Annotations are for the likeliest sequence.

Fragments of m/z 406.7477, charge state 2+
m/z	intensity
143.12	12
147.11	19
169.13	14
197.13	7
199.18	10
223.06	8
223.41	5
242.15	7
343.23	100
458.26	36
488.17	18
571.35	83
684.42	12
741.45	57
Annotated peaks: 147.11 is y1, 343.23 is y3, 458.26 is y4, 571.35 is y5, 684.42 is y6, 741.45 is y7, 242.15 is b3, 169.13 is int(PV-CO), 197.13 is int(PV)
Assignment: AGIIDPVK
Probability correct: 0.99
Modified residues: none
Formula: C37H65N9O11
Error: +0.6 ppm
Backbone bonds with an ion: 6 of 7
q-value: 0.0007
Neutral mass: 811.481 Da

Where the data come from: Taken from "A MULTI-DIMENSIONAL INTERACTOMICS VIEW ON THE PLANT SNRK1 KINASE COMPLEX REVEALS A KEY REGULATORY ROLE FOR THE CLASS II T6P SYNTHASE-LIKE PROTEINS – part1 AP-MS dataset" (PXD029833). Sample origin: Arabidopsis thaliana. GSrhino tag affinity purification on IgG magnetic beads from total protein extracts (some with DSP cross-linking or digitonin, or TAP), on-bead or in-solution Trypsin/Lys-C digestion, label-free LC-MS/MS on LTQ Orbitrap Velos or Q Exactive. Peptides were generated by digestion with trypsin.